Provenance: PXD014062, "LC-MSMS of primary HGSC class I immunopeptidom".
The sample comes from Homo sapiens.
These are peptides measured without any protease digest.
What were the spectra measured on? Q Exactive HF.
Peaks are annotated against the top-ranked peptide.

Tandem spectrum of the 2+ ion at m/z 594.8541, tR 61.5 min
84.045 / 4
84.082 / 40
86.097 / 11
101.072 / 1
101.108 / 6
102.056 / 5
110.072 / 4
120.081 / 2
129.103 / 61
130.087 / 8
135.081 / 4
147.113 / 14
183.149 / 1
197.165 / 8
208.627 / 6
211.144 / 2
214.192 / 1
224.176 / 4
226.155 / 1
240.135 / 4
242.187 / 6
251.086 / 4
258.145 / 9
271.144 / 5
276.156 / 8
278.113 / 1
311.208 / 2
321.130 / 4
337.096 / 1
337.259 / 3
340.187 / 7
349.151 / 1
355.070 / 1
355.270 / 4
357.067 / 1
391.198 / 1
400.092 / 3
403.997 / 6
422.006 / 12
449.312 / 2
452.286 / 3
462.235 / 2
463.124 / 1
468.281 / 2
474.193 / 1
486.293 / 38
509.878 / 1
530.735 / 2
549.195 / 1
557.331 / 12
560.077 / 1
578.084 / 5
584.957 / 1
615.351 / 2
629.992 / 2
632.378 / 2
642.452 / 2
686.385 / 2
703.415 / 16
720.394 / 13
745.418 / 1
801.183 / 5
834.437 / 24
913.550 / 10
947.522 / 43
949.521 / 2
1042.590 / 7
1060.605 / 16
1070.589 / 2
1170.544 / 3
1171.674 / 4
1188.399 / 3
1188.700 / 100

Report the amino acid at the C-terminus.
K = lysine.

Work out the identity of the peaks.
147.113 y1
276.156 y2
486.293 y4
557.331 y5
720.394 y6
834.437 y7
947.522 y8
1060.605 y9
242.187 b2
355.270 b3
632.378 b5
703.415 b6
913.550 b8
1042.590 b9
129.103 y1-H2O
130.087 y1-NH3
258.145 y2-H2O
468.281 y4-H2O
224.176 b2-H2O
337.259 b3-H2O
452.286 b4-NH3
615.351 b5-NH3
686.385 b6-NH3
101.108 a1
214.192 a2
1188.700 prec
183.149 PL-CO internal
211.144 PL internal
278.113 NY internal
340.187 PLE internal
349.151 NYA internal
391.198 LNY internal
462.235 LNYA internal
84.045 immonium E-H2O
84.082 immonium K-NH3
86.097 immonium L/I
102.056 immonium E

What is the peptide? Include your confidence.
KLLNYAPLEK
Confidence: 0.99

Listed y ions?
y1, y2, y4, y5, y6, y7, y8 and y9.